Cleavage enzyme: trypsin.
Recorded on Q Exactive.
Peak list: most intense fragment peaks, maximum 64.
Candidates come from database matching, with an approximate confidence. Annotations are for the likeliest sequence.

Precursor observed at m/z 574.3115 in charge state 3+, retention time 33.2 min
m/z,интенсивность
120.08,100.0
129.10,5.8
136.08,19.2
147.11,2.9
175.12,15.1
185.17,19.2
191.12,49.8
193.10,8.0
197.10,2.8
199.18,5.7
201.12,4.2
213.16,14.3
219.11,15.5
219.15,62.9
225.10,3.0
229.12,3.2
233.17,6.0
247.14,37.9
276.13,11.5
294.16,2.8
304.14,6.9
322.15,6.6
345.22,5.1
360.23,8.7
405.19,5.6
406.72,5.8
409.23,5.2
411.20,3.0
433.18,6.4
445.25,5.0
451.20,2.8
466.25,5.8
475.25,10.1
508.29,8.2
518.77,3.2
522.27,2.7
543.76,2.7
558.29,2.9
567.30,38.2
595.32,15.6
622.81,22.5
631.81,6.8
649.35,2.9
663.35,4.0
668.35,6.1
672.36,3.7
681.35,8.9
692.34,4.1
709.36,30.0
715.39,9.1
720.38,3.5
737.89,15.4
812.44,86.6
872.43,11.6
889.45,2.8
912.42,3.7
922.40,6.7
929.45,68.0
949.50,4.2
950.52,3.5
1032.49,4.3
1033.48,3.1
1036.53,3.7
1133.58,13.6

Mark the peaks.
[(120.08, "F immonium"), (175.12, "y(1)"), (185.17, "internal VL-CO"), (197.10, "internal SH-CO"), (213.16, "internal VL"), (219.15, "a(2)"), (225.10, "internal SH"), (247.14, "b(2)"), (304.14, "internal PSH-H2O"), (322.15, "internal PSH"), (360.23, "b(3)"), (406.72, "y(9)++"), (445.25, "y(5)"), (451.20, "internal EPSH"), (475.25, "y(10)++"), (518.77, "y(11)++"), (558.29, "y(12)-H2O++"), (567.30, "y(12)++"), (622.81, "y(13)-H2O++"), (631.81, "y(13)++"), (681.35, "y(14)++"), (715.39, "y(8)"), (737.89, "y(15)++"), (812.44, "y(9)"), (949.50, "y(10)"), (1036.53, "y(11)"), (1133.58, "y(12)")]

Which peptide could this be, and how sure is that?
FVLVEPSHPGNVGAAAR
Estimated confidence: 99%
Other contenders: none found

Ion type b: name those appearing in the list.
b2 and b3.

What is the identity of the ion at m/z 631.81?
The signal at m/z 631.81 corresponds to y(13)++, namely the last 13 residues (EPSHPGNVGAAAR), charge 2+.